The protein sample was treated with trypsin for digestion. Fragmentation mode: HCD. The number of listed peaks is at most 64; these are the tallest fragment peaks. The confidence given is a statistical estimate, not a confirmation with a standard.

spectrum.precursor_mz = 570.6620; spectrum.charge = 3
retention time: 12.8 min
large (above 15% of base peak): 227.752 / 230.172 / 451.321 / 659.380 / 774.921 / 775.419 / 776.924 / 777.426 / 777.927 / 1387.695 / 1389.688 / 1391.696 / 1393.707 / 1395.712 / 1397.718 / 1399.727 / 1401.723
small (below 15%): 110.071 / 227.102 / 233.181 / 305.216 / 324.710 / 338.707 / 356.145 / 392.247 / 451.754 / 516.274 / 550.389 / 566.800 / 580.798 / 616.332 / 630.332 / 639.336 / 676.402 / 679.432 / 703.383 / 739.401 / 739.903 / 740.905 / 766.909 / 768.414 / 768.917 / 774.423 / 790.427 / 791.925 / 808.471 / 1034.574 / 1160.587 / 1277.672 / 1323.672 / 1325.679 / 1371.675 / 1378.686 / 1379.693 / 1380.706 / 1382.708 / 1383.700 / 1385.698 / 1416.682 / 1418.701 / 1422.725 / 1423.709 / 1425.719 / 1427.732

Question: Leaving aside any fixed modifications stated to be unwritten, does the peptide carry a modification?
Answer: Yes, this peptide carries a TMTpro tag on the N-terminus and a TMTpro tag on K9.

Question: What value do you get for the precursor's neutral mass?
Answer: Neutral mass: 1708.964 Da; formula: (m/z − 1.00728) × 3.

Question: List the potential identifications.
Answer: [TMTpro]-SQRPEEEVK[TMTpro] (prob. 99%)

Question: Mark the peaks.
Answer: 305.22 is intact tag | 338.71 is b3 2+ | 392.25 is b1 | 451.32 is y1 | 451.75 is b5 2+ | 516.27 is b6 2+ | 550.39 is y2 | 580.80 is b7 2+ | 630.33 is b8 2+ | 659.38 is b3-NH3 | 676.40 is b3 | 679.43 is y3 | 808.47 is y4 | 1034.57 is y6 | 1160.59 is b7

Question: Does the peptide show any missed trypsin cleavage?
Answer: None were missed.

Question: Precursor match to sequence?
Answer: Computed m/z 570.6608, giving +2.1 ppm error.

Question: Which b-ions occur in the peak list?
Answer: b1, b3, b5, b6, b7 and b8.

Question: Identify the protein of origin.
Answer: TATA element modulatory factor (TMF1, P82094), residues 122 to 130.